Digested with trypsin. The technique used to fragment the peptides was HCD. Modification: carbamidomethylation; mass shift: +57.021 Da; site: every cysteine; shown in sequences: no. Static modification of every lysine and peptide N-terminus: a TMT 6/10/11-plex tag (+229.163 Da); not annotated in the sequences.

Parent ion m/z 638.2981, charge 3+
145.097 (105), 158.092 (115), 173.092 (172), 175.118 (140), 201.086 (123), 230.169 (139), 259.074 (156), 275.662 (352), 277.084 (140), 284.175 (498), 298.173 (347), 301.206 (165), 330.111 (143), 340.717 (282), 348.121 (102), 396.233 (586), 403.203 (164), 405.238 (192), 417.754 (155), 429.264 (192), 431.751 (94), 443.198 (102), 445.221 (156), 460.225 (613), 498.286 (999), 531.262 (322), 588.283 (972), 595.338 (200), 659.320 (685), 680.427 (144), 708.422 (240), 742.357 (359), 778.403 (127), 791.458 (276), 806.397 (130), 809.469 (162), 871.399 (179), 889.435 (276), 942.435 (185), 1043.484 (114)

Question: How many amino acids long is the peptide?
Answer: The peptide has 18 residues.

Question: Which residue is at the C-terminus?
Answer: Arginine, i.e. R.

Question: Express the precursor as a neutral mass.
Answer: It comes to 1911.872 Da, via (m/z − 1.00728) × 3.

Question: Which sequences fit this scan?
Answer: AQS[Phospho]PLTAEM[Oxidation]AGAGGGGGR
Probability: 0.99

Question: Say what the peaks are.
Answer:
mz,ion
145.097,internal TA-CO
158.092,y1-NH3
173.092,internal TA
175.118,y1
201.086,internal AE
230.169,whole tag
259.074,internal EM[Oxidation]-H2O
277.084,internal EM[Oxidation]
301.206,b1
330.111,internal AEM[Oxidation]-H2O
348.121,internal AEM[Oxidation]
403.203,y5
429.264,b2
443.198,y6-NH3
460.225,y6
498.286,b3-H3PO4
531.262,y7
588.283,y8
595.338,b4-H3PO4
659.320,y9
708.422,b5-H3PO4
742.357,y10-CH4SO
778.403,a5
806.397,b5
809.469,b6-H3PO4
871.399,y11-CH4SO
889.435,b6-H2O
942.435,y12-CH4SO
1043.484,y13-CH4SO